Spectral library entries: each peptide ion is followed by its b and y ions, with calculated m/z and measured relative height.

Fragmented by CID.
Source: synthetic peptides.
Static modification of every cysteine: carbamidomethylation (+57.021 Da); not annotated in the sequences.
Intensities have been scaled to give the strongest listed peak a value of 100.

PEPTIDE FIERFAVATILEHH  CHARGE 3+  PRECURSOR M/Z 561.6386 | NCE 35
156.0768 : 1% [y1]
211.5928 : 1% [y3(2+)]
261.1598 : 3% [b2]
268.1348 : 3% [y4(2+)]
293.1357 : 5% [y2]
324.6768 : 7% [y5(2+)]
347.1896 : 1% [b5(2+)]
375.2007 : 16% [y6(2+)]
382.7081 : 9% [b6(2+)]
390.2024 : 2% [b3]
410.7192 : 16% [y7(2+)]
422.1783 : 23% [y3]
432.2423 : 15% [b7(2+)]
460.2534 : 7% [y8(2+)]
467.7609 : 8% [b8(2+)]
495.7720 : 8% [y9(2+)]
518.2847 : 20% [b9(2+)]
535.2623 : 100% [y4]
546.3035 : 13% [b4]
574.8268 : 4% [b10(2+)]
631.3688 : 2% [b11(2+)]
647.3568 : 5% [y11(2+)]
648.3464 : 36% [y5]
693.3719 : 3% [b5]
695.8901 : 1% [b12(2+)]
711.8781 : 26% [y12(2+)]
749.3940 : 33% [y6]
764.4090 : 56% [b6]
764.4196 : 56% [b13(2+)]
768.4201 : 3% [y13(2+)]
820.4312 : 20% [y7]
863.4774 : 28% [b7]
919.4996 : 2% [y8]
934.5145 : 15% [b8]
990.5367 : 1% [y9]
1035.5621 : 16% [b9]
1148.6462 : 5% [b10]
1261.7303 : 1% [b11]
1390.7729 : 1% [b12]

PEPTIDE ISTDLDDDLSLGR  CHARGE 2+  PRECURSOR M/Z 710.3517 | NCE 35
201.1234 : 2% [b2]
232.1404 : 16% [y2]
302.1711 : 1% [b3]
345.2245 : 19% [y3]
388.2009 : 1% [y7(2+)]
417.1980 : 23% [b4]
432.2565 : 58% [y4]
502.2564 : 10% [y9(2+)]
530.2820 : 18% [b5]
545.3406 : 19% [y5]
559.7698 : 1% [y10(2+)]
610.2937 : 52% [y11(2+)]
645.3090 : 17% [b6]
653.8097 : 13% [y12(2+)]
660.3675 : 20% [y6]
760.3359 : 11% [b7]
775.3945 : 39% [y7]
875.3629 : 16% [b8]
890.4214 : 100% [y8]
988.4470 : 18% [b9]
1003.5055 : 36% [y9]
1075.4790 : 7% [b10]
1118.5323 : 26% [y10]
1188.5630 : 5% [b11]
1219.5801 : 31% [y11]
1245.5845 : 3% [b12]
1306.6121 : 9% [y12]

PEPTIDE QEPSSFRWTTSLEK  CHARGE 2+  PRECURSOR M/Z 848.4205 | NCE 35
258.1085 : 3% [b2]
276.1554 : 3% [y2]
355.1612 : 2% [b3]
389.2395 : 3% [y3]
416.7010 : 1% [b7(2+)]
442.1932 : 1% [b4]
476.2715 : 4% [y4]
509.7407 : 1% [b8(2+)]
529.2253 : 2% [b5]
560.2645 : 1% [b9(2+)]
577.3192 : 4% [y5]
584.3115 : 2% [y9(2+)]
627.8275 : 3% [y10(2+)]
654.3044 : 1% [b11(2+)]
671.3435 : 1% [y11(2+)]
676.2937 : 2% [b6]
678.3668 : 4% [y6]
710.8464 : 7% [b12(2+)]
719.8699 : 100% [y12(2+)]
775.3677 : 22% [b13(2+)]
784.3912 : 9% [y13(2+)]
832.3948 : 10% [b7]
864.4462 : 3% [y7]
1018.4741 : 2% [b8]
1020.5472 : 3% [y8]
1119.5217 : 2% [b9]
1167.6157 : 2% [y9]
1220.5695 : 3% [b10]
1254.6477 : 1% [y10]
1307.6014 : 2% [b11]
1341.6797 : 1% [y11]
1420.6855 : 8% [b12]
1438.7325 : 9% [y12]
1549.7281 : 5% [b13]
1567.7751 : 1% [y13]

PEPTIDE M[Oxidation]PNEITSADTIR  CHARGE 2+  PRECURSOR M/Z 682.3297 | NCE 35
245.0954 : 9% [b2]
288.2030 : 6% [y2]
359.1384 : 4% [b3]
382.2009 : 1% [y7(2+)]
389.2507 : 19% [y3]
488.1810 : 19% [b4]
503.2642 : 2% [y9(2+)]
504.2776 : 24% [y4]
560.2856 : 52% [y10(2+)]
575.3148 : 29% [y5]
601.2650 : 36% [b5]
608.8120 : 19% [y11(2+)]
662.3468 : 56% [y6]
702.3127 : 8% [b6]
763.3945 : 100% [y7]
789.3447 : 3% [b7]
860.3818 : 5% [b8]
876.4785 : 45% [y8]
975.4088 : 9% [b9]
1005.5211 : 36% [y9]
1076.4564 : 4% [b10]
1119.5641 : 30% [y10]
1189.5405 : 12% [b11]
1216.6168 : 7% [y11]